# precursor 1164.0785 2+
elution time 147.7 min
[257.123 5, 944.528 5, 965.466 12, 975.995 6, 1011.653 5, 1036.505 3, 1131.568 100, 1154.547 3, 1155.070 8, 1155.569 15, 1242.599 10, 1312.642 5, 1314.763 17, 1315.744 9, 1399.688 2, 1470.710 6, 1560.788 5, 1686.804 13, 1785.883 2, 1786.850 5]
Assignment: AGQTALVTDASHC[Carbamidomethyl]AGPAFVQLGR (90%)
PTMs: carbamidomethylation on C13
Monoisotopic mass: 2326.1488 Da
Error: -2.7 ppm
Bond coverage: 7 of 22
From protein: Alcohol dehydrogenase, zinc-containing (PP_2827, Q88J22)
Taxon: Pseudomonas putida
Neutral mass: 2326.142 Da
Residues whose order the peaks leave open: A1-Q3, T4-L6, T8-D9, H12-A14, G15-R23
What each peak is: b3 257.123; y9 944.528; precursor-18(2+) 1155.070; precursor-17(2+) 1155.569; y12 1312.642; y13 1399.688; y14 1470.710; y16 1686.804; y17 1785.883

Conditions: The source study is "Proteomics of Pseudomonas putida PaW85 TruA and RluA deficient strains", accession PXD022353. Sample origin: Pseudomonas putida KT2440. Experimental condition: strain: PaW85 (KT2440 isogenic); material: whole cells; genotype: wild type; medium: M9 glucose + casamino acids; time: mid-log phase. Proteolytic enzyme: trypsin. MS used: LTQ Orbitrap XL.